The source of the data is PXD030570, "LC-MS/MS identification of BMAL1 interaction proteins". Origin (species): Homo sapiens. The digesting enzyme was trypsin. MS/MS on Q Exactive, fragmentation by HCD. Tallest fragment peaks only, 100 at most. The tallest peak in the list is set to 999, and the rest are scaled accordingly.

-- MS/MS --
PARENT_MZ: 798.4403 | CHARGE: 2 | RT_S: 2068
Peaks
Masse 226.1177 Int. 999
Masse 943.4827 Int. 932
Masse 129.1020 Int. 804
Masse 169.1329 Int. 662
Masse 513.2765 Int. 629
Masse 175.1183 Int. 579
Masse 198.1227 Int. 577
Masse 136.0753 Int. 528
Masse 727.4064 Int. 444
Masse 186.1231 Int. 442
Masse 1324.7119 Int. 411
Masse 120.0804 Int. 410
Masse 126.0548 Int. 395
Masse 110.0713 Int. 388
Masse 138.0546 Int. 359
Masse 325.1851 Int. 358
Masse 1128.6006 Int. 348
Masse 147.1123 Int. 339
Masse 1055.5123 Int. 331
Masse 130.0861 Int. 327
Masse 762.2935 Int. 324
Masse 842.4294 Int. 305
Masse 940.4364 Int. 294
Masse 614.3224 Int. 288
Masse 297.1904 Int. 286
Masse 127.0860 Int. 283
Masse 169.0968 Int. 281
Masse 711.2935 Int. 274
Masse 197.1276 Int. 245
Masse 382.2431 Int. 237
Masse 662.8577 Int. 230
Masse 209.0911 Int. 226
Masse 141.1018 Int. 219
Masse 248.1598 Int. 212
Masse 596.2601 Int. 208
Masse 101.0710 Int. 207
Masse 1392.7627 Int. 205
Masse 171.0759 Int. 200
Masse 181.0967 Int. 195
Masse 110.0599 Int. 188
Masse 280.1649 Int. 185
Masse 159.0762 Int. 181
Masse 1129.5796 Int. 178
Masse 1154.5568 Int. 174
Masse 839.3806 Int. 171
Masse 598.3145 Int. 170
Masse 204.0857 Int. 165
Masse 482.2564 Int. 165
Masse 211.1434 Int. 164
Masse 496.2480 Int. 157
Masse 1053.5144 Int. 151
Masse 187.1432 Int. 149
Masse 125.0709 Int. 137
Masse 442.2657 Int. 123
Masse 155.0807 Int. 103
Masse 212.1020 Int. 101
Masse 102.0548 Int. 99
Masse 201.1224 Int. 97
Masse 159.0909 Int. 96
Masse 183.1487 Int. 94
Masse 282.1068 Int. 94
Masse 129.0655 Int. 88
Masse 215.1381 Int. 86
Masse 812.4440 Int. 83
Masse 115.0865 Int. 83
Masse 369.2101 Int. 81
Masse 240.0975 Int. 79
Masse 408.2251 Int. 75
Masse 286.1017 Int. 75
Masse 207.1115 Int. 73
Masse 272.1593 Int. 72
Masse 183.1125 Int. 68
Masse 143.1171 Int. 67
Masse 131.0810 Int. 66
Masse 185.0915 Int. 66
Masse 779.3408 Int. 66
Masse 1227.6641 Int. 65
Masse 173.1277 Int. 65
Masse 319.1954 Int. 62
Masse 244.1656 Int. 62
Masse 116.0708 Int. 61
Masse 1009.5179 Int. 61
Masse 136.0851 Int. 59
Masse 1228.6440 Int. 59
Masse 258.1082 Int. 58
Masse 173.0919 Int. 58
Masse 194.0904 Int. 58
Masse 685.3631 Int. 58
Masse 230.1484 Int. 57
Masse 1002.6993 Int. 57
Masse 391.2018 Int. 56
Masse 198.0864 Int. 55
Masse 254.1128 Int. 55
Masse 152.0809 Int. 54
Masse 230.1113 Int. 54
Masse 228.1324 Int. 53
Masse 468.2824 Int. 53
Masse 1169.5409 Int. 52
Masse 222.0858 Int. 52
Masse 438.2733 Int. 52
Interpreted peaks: 131.0810: a2+, 159.0762: b2+, 175.1183: y1+, 244.1656: a3+, 272.1593: b3+, 369.2101: b4+, 382.2431: int. PVK(cam), 468.2824: b5+, 496.2480: y5-NH3+, 513.2765: y5+, 598.3145: int. PVK(cam)TD, 614.3224: y6+, 662.8577: y12++, 727.4064: y7+, 842.4294: y8+, 943.4827: y9+, 1128.6006: y10+, 1227.6641: y11+, 1324.7119: y12+
Candidate: TGLPVK(cam)TDITPGPSR
ID confidence: 0.90
Alternatives: n/a
Mods: carbamidomethylation on K6
Elemental formula: C69H118N20O23
Theoretical neutral mass: 1594.8679 Da
Taxon: Homo sapiens
Residues whose order the peaks leave open: T1-G2, P11-S14